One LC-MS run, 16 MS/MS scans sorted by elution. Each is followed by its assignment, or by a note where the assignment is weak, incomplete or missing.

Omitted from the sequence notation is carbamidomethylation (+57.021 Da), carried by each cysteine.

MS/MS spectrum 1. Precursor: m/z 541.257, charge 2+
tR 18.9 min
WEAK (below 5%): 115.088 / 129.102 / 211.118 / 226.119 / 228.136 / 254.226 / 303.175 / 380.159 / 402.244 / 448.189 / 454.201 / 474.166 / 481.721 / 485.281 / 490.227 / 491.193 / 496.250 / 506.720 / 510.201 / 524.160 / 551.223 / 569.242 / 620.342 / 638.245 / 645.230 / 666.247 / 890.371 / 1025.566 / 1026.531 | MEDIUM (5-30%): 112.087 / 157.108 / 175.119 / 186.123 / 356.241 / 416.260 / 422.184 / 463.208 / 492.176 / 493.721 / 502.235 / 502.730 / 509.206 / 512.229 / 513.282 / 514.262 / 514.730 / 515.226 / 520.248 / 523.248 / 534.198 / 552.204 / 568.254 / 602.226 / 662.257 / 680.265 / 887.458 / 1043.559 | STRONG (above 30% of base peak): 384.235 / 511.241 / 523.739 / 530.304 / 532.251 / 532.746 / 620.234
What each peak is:
mz,ion
112.09,R-NH3 immonium
129.10,a2
157.11,y1-H2O
175.12,y1
228.14,b3
303.18,y2
356.24,a4
384.24,b4
416.26,y3
454.20,b8^2
463.21,y7^2
485.28,a5
496.25,b5-NH3
513.28,b5
532.25,prec-H2O^2
532.75,prec-NH3^2
551.22,y4-H2O
552.20,y4-NH3
569.24,y4
666.25,b6
680.27,y5-H2O
890.37,b8-NH3
Candidates:
#1 GVAREDIQR and a calcium ion in place of two protons (+37.947 Da), position not fixed by the fragments (prob. 90%)
Source protein: Elongation factor Tu (tuf, A0ABN3ZL50)
Observed mass: 1080.499 Da

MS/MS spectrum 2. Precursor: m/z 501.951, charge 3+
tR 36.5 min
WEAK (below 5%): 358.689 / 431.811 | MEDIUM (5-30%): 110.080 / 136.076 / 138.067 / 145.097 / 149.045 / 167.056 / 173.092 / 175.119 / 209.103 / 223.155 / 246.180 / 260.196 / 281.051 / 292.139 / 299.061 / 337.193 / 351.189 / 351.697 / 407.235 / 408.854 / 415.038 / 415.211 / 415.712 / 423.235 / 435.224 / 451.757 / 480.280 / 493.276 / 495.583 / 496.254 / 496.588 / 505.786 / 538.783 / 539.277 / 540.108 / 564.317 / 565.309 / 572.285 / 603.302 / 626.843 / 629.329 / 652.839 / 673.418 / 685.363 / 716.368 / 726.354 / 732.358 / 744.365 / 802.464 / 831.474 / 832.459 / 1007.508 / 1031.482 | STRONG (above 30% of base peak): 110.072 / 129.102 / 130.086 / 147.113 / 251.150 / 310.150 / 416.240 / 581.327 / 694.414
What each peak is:
mz,ion
110.07,H immonium
129.10,y1-H2O
130.09,y1-NH3
147.11,y1
223.16,a2
246.18,y2
251.15,b2
351.19,b6^2
415.71,b7^2
493.28,b4
505.79,y9^2
564.32,b5
626.84,y11^2
629.33,b11^2
673.42,y6
802.46,y7
Candidates:
#1 HLIEAHEGKIEVK isolated at M+1 (prob. 99%)
Calculated mass: 1501.8253 Da
Source protein: histidine kinase (BATR1942_12335, A0ABM5LZR2)
Observed mass: 1502.831 Da (M+1 peak)
Order taken from the database: H1-L2, I3-E4, G8-E11

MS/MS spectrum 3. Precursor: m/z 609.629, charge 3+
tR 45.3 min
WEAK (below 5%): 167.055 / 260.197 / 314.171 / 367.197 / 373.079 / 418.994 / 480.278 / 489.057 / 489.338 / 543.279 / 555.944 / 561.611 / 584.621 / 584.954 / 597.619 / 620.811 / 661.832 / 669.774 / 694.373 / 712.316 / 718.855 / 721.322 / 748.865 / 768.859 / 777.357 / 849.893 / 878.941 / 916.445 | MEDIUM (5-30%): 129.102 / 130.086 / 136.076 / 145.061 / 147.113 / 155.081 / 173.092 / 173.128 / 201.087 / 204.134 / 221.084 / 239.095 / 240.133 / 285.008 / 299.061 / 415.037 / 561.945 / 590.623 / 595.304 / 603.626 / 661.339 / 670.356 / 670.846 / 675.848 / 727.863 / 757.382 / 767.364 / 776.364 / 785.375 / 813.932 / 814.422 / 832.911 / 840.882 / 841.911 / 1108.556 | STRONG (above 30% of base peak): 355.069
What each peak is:
mz,ion
129.10,y1-H2O
130.09,y1-NH3
145.06,b2
147.11,y1
240.13,b3-H2O
260.20,y2
489.34,y4
561.61,y15^3
561.95,y15^3 isotope
590.62,y16^3
603.63,prec-H2O^3
620.81,y11^2
661.34,y12-H2O^2
661.83,y12-NH3^2
669.77,b13^2
670.36,y12^2
718.86,y13-H2O^2
727.86,y13^2
776.36,y14-H2O^2
785.38,y14^2
832.91,y15-H2O^2
840.88,b16^2
841.91,y15^2
Candidates:
#1 GSLDDVGVKAENDKTLK, carrying a calcium ion in place of two protons (+37.947 Da) at an undetermined site (prob. 90%)
Source protein: Oligopeptide ABC transporter (Binding lipoprotein) (BATR1942_03350, A0ABM5LUU7)
Observed mass: 1825.865 Da

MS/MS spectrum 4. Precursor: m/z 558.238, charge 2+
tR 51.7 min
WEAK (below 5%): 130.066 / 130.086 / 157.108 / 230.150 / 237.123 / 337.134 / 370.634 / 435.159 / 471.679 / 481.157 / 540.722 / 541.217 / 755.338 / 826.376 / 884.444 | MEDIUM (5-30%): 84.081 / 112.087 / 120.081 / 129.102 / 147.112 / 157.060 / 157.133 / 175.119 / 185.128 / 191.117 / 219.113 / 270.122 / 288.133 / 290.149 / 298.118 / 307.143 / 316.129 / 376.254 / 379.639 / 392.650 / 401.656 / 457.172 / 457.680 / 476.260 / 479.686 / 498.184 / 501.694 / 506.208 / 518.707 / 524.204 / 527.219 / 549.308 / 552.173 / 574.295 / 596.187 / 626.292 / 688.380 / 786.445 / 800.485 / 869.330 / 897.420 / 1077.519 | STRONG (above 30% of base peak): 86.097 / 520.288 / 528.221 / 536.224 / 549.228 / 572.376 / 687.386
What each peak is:
mz,ion
86.10,L/I immonium
112.09,R-NH3 immonium
120.08,F immonium
157.11,y1-H2O
157.13,a2
175.12,y1
185.13,b2
392.65,y6-H2O^2
401.66,y6^2
457.17,y7-H2O^2
481.16,b4
501.69,y8^2
520.29,y4
549.23,prec-H2O^2
596.19,b5
Candidates:
#1 LAEEDPTFR with a calcium ion in place of two protons (+37.947 Da) (unlocalised) (prob. 90%)
Source protein: Elongation factor G (fusA, A0ABN3ZF15)
Observed mass: 1114.461 Da

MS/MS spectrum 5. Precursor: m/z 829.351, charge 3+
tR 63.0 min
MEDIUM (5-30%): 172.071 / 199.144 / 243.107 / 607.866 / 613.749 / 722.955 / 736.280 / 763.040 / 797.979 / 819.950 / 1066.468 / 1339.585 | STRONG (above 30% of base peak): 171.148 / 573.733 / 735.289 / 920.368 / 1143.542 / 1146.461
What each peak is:
mz,ion
172.07,b2
243.11,b3
573.73,y11^2
613.75,b12^2
735.29,y6
920.37,y9
1066.47,b11
1146.46,y11
1339.59,b13
Candidates:
#1 NGAGGEIGHICCIPEGGAPCNCGK isolated at M+1 (prob. 90%)
Calculated mass: 2484.0403 Da
Source protein: Glucokinase (BATR1942_10740, A0ABN3ZAU9)
Observed mass: 2485.031 Da (M+1 peak)
Order taken from the database: N1-G2, G4-C11, P14-E15, G16-A18, P19-K24

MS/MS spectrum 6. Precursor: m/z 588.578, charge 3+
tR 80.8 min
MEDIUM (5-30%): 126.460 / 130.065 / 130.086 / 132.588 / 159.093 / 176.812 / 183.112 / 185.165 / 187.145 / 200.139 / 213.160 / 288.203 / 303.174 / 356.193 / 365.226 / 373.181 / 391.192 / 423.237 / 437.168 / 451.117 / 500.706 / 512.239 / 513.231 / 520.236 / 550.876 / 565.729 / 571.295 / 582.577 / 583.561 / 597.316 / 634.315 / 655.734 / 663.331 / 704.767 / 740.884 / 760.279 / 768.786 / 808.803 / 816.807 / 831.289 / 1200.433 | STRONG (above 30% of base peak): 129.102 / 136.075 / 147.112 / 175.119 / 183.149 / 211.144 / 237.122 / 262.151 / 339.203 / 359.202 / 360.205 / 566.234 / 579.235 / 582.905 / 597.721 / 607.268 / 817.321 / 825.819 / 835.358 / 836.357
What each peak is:
mz,ion
136.08,Y immonium
159.09,W immonium
175.12,y1
200.14,a2
262.15,y2
356.19,b3
373.18,y3-H2O
391.19,y3
520.24,y4
582.58,prec-H2O^3
582.91,prec-NH3^3
597.72,y9^2
607.27,y5
704.77,y11^2
760.28,y12-NH3^2
816.81,y13-H2O^2
825.82,y13^2
Candidates:
#1 INQVDAWYESEESR + a calcium ion in place of two protons (+37.947 Da) (site open) (prob. 90%)
Source protein: Menaquinol:cytochrome c oxidoreductase (Iron-sulfur subunit) (BATR1942_09150, A0ABM5LY30)
Observed mass: 1762.712 Da

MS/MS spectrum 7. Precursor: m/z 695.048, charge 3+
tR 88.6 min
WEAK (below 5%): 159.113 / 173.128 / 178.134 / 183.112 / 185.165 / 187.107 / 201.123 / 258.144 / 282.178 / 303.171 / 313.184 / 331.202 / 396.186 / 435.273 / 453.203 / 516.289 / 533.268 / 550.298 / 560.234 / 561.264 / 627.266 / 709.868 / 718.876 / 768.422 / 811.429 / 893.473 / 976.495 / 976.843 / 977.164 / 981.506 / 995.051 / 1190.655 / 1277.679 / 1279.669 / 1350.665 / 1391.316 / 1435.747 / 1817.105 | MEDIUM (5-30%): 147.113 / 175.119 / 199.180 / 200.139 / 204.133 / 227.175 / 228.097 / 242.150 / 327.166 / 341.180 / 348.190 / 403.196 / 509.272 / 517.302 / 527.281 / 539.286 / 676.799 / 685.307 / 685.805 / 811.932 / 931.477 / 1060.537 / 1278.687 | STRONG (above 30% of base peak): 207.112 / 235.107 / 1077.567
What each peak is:
mz,ion
147.11,y1
159.11,SV-CO internal
173.13,LS-CO internal
183.11,LS-H2O internal
187.11,SV internal
199.18,IL-CO internal
201.12,LS internal
207.11,a2
227.18,IL internal
235.11,b2
258.14,VGT internal
348.19,b3
517.30,y4
539.29,y9^2
561.26,PSYNV internal
709.87,y13-NH3^2
811.43,y15^2
811.93,y15^2 isotope
893.47,y7
1060.54,y9-NH3
1077.57,y9
1190.66,y10
1277.68,y11
1278.69,y11 isotope
1435.75,y13
Candidates:
#1 AYILSVGTSIPSYNVNQKK isolated at M+1 (prob. 99%)
Calculated mass: 2081.1157 Da
Source protein: Terpene family molecule synthase (BATR1942_08880, A0ABM5LY68)
Observed mass: 2082.122 Da (M+1 peak)
Order taken from the database: A1-Y2, S5-V6, G7-T8, P11-S12, Y13-V15, N16-K18

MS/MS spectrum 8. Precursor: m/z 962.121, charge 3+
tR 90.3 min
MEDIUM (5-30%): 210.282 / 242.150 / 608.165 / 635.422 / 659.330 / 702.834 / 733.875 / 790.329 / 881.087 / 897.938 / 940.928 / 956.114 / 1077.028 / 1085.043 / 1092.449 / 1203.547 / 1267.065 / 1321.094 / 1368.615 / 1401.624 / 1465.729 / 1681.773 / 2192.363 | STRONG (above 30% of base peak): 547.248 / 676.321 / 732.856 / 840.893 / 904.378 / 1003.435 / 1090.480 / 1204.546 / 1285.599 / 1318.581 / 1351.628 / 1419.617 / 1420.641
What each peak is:
mz,ion
547.25,y4
676.32,b11^2
732.86,b12^2
790.33,y6
840.89,b14^2
904.38,y7
956.11,prec-NH3^3
1003.44,y8
1090.48,y9
1203.55,y10
1204.55,b10
1318.58,y11
1351.63,b11
1401.62,y12-H2O
1419.62,y12
Candidates:
#1 TKDSMRQDELFITDLSVNQDNEER isolated at M+1 (prob. 90%)
Calculated mass: 2882.3352 Da
Source protein: Ribonuclease (BATR1942_07150, A0ABM5LWV3)
Observed mass: 2883.341 Da (M+1 peak)
Order taken from the database: T1-L10, Q19-D20, N21-R24

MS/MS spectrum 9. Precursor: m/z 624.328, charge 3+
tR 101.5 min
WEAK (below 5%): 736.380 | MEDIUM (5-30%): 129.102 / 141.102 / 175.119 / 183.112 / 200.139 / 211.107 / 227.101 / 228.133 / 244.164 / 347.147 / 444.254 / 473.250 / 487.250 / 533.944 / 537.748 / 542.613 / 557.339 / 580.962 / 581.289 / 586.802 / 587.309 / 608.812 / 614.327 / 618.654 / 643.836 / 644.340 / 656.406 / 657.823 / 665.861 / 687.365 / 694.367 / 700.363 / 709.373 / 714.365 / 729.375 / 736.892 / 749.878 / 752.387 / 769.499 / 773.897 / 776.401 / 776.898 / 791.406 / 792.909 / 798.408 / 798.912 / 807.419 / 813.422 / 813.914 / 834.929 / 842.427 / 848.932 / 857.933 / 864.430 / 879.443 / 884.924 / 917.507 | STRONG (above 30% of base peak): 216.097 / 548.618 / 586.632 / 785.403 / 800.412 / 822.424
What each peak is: no assignments
Candidates: no reliable match
Observed mass: 1869.962 Da

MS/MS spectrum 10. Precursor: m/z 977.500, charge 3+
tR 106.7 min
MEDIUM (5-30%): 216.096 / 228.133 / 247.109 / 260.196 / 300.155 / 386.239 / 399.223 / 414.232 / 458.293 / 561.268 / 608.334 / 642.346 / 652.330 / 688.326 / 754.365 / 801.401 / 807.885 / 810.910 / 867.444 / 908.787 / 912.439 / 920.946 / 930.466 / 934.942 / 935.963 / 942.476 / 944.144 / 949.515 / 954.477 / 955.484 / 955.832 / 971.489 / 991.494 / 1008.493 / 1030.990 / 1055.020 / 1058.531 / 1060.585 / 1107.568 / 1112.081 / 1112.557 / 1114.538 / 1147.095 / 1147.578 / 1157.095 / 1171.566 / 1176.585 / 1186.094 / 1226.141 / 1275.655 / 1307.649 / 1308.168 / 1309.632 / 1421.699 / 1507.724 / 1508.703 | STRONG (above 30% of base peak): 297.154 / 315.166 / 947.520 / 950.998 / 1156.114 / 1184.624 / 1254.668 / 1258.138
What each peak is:
mz,ion
216.10,SQ internal
228.13,QV internal
247.11,VM[Oxidation] internal
260.20,y2
297.15,b3-H2O
315.17,b3
386.24,a4
414.23,b4
561.27,b5
608.33,y5
642.35,b12^2
688.33,PEIYNA internal
934.94,b17^2
942.48,y16-NH3^2
947.52,y8
951.00,y16^2
991.49,b18^2
1060.59,y9
1107.57,y19^2
1147.10,y20-H2O^2
1147.58,y20-NH3^2
1156.11,y20^2
1184.62,y21^2
1226.14,y22-CH4SO^2
1254.67,y11
1258.14,y22^2
1307.65,y23^2
Candidates:
#1 VSQVM[Oxidation]GPVVDVRFEDGHLPEIYNAIK isolated at M+2 (prob. 90%)
Calculated mass: 2927.4851 Da
Source protein: ATP synthase subunit beta (atpD, A0ABM5M1Y4)
Observed mass: 2929.478 Da (M+2 peak)
Order taken from the database: V1-Q3, V8-D10, V11-R12, F13-D15, G16-H17, P19-I21, Y22-A24, I25-K26

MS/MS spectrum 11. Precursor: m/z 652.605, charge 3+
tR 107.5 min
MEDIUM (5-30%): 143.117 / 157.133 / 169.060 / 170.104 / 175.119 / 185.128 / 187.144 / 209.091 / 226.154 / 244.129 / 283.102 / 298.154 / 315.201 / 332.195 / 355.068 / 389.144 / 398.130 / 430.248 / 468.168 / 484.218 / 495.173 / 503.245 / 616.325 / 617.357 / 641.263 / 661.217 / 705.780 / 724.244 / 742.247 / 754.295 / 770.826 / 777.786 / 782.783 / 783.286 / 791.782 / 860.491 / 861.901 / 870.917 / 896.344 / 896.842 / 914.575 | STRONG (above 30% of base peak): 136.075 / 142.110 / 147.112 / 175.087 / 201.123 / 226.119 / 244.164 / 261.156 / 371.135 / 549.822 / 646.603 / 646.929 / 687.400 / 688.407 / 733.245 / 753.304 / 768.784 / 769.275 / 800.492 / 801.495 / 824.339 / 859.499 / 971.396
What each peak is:
mz,ion
136.08,Y immonium
147.11,y1
169.06,b2-H2O
244.13,y2-NH3
261.16,y2
283.10,b3-H2O
398.13,b4-H2O
617.36,y6
646.60,prec-H2O^3
646.93,prec-NH3^3
705.78,y12-NH3^2
770.83,y13^2
Candidates:
#1 EGNDLFYEMSDSGVINK with a calcium ion in place of two protons (+37.947 Da) (unlocalised) (prob. 40%)
#2 something else (prob. 60%)
Observed mass: 1954.793 Da

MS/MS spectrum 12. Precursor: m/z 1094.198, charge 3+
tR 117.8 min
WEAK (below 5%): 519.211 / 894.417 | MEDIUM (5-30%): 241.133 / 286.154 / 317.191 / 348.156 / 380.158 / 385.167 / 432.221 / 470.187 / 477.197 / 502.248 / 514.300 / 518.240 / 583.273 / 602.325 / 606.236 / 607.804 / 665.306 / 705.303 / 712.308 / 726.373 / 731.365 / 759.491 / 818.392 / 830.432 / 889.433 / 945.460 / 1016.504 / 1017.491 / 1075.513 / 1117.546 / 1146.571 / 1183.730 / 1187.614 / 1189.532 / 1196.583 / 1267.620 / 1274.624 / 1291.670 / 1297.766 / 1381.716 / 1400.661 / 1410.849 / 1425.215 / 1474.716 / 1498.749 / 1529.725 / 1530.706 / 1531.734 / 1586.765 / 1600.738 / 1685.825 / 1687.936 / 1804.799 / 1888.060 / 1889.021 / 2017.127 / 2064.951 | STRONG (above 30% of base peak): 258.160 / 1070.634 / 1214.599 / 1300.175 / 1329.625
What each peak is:
mz,ion
317.19,y3
348.16,b3
432.22,y4
477.20,b4
519.21,PYEE internal
602.33,y6
606.24,b5
607.80,y12^2
665.31,y13^2
705.30,b6
731.37,y7
818.39,b7
830.43,y8
894.42,y18-NH3^2
945.46,y9
1016.50,y10
1075.51,b9
1117.55,y11
1146.57,b10
1196.58,y12-H2O
1214.60,y12
1274.62,b11
1329.63,y13
1400.66,y14
1474.72,b13
1529.73,y15
1531.73,b14
1600.74,y16
1804.80,y18
2064.95,b19
Candidates:
#1 SPYEEVLKEAQSLGFAEADPTADVEGLDAAR isolated at M+2 (prob. 99%)
Calculated mass: 3277.5626 Da
Source protein: Homoserine dehydrogenase (BATR1942_13955, A0ABM5M0Z4)
Observed mass: 3279.572 Da (M+2 peak)
Order taken from the database: S1-Y3, K8-E9, S12-L13, G26-L27, A29-R31

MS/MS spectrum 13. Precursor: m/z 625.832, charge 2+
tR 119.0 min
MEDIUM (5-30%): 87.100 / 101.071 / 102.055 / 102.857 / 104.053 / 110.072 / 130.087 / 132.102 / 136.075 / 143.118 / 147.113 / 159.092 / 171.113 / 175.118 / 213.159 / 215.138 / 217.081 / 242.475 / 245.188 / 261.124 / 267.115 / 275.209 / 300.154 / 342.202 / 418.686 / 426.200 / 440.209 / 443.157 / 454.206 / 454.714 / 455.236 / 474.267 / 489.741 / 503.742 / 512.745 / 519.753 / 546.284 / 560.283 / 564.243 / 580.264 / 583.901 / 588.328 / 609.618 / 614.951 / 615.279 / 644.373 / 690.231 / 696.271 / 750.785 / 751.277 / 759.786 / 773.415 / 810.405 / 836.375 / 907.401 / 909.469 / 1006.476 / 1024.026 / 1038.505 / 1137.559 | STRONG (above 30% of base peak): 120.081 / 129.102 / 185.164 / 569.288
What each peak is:
mz,ion
102.06,E immonium
132.10,y1
185.16,a2
213.16,b2
245.19,y2
342.20,b3
810.41,y7
836.38,b7
907.40,b8
909.47,y8
1006.48,b9
1038.51,y9
1137.56,y10
Candidates:
#1 LVEVVEEAVII, carrying a calcium ion in place of two protons (+37.947 Da) at an undetermined site (prob. 90%)
Source protein: Small ribosomal subunit protein uS17 (rpsQ, A0ABM5M414)
Observed mass: 1249.649 Da

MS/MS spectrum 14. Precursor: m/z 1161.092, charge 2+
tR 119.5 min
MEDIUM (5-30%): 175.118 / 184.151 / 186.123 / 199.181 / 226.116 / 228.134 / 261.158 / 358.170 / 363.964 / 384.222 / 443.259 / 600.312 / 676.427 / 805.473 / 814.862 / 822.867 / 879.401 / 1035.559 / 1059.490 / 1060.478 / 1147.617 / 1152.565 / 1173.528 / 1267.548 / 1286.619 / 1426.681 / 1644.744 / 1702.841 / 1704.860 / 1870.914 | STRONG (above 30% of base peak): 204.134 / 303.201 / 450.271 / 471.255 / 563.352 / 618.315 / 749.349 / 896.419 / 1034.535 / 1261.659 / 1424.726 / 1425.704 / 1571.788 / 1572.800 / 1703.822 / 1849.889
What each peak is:
mz,ion
186.12,y2-H2O
204.13,y2
226.12,b2-H2O
228.13,NI internal
261.16,IF internal
303.20,y3
358.17,b4
443.26,a5
450.27,y4
471.26,b5
563.35,y5
600.31,b6-H2O
618.32,b6
676.43,y6
749.35,b13-H2O^2
805.47,y7
822.87,b14^2
879.40,b15^2
896.42,b8
1034.54,y9
1059.49,b9
1147.62,y10
1173.53,b10
1261.66,y11
1286.62,b11
1424.73,y12
1571.79,y13
1572.80,y13 isotope
1644.74,b14
1702.84,y14
1849.89,y15
1870.91,b16
Candidates:
#1 DKGGIFMFYNINDELLFVGK isolated at M+1 (prob. 99%)
Calculated mass: 2319.1609 Da
Source protein: Excinuclease (BATR1942_14240, A0ABM5M0R0)
Observed mass: 2320.169 Da (M+1 peak)
Order taken from the database: D1-G4, N12-D13, G19-K20

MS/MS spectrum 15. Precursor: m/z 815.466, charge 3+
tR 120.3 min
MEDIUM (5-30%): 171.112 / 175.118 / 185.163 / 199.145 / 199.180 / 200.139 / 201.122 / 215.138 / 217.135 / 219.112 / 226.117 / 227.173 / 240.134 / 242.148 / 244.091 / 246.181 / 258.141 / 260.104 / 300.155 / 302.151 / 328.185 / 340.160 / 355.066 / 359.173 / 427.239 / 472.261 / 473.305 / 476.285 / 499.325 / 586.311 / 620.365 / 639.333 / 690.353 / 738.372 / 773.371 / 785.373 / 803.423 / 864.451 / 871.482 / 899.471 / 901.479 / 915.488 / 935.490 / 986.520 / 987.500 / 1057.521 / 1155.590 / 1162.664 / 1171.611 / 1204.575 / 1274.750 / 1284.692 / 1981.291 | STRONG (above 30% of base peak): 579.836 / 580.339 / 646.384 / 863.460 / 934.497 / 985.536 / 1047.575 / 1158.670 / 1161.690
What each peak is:
mz,ion
240.13,GLS-H2O internal
246.18,y2
258.14,GLS internal
340.16,PQN internal
427.24,b8-H2O^2
473.31,y4
499.33,b5
586.31,b10^2
620.37,y5
646.38,b6
863.46,y7
871.48,b8
934.50,y8
985.54,b9
986.52,b17^2
1047.58,y9
1171.61,b10
1284.69,b11
Candidates:
#1 KLGLSFPQNWLLIADQFNIVK (prob. 99%)
Calculated mass: 2443.3628 Da
Source protein: Spore peptidoglycan hydrolase (BATR1942_18690, A0ABN3ZFU9)
Observed mass: 2443.376 Da
Specificity: one end was not made by the enzyme
Order taken from the database: K1-S5, P7-Q8, D15-Q16, N18-I19, V20-K21

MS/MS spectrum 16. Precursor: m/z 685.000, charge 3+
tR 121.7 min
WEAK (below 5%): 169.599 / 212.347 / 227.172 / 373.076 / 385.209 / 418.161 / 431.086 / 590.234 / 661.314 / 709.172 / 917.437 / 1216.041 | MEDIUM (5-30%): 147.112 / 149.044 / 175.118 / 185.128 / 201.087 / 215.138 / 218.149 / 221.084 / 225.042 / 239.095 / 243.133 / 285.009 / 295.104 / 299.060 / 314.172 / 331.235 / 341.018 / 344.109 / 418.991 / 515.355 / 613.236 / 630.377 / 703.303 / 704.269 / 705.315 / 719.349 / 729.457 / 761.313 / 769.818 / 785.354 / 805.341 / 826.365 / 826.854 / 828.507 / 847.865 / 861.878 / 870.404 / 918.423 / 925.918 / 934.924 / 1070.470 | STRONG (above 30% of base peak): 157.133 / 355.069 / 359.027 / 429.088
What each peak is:
mz,ion
147.11,y1
157.13,a2
185.13,b2
218.15,y2
314.17,b3
331.24,y3
385.21,b4
515.36,y5
630.38,y6
661.31,y18^3
729.46,y7
785.35,y14^2
828.51,y8
870.40,y16^2
925.92,y17-H2O^2
934.92,y17^2
Candidates:
#1 AIEAVDECLGEVVDAIIAK with a calcium ion in place of two protons (+37.947 Da); the site is not settled (prob. 90%)
Source protein: 2,3-bisphosphoglycerate-independent phosphoglycerate mutase (gpmI, A0ABN3ZDW6)
Observed mass: 2051.978 Da

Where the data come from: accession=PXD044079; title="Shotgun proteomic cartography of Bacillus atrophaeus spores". In terms of species, the sample is from Bacillus atrophaeus ATCC 9372. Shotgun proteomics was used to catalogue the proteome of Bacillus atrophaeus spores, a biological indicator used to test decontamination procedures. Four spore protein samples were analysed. The sample: strain: ATCC 9372; material: spores; extract: SDS-PAGE single band, trypsin digest. The enzyme used for digestion was trypsin. MS instrument: Q Exactive HF.